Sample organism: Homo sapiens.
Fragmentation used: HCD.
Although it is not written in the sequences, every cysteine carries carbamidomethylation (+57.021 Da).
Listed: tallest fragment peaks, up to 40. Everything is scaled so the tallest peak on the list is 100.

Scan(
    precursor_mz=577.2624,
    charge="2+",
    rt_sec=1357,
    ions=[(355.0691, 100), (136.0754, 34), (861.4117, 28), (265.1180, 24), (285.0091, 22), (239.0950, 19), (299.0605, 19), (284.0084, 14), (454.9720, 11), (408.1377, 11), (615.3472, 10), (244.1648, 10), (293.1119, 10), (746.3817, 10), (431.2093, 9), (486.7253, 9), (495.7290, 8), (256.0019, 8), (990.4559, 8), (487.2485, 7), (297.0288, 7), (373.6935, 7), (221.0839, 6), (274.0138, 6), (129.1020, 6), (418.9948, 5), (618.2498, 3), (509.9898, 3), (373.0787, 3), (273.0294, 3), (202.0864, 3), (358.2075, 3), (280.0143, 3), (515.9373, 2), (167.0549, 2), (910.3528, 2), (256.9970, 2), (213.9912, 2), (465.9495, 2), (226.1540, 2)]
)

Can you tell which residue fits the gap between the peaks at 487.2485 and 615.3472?
The interval measures 128.0987 and matches lysine (K), residue mass 128.0950.

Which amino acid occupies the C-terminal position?
Lysine, symbol K.

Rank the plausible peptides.
YEDMKENPK
ID confidence: 99%
Runners-up: n/a

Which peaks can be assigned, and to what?
136.08 imm. Y, 861.41 y7, 265.12 a2, 408.14 b3, 615.35 y5, 244.16 y2, 293.11 b2, 746.38 y6, 431.21 y7++, 486.73 y8-H2O++, 495.73 y8++, 990.46 y8, 487.25 y4, 373.69 y6++, 129.10 y1-H2O, 358.21 y3, 910.35 b7, 226.15 y2-H2O

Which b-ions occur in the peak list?
b2, b3 and b7.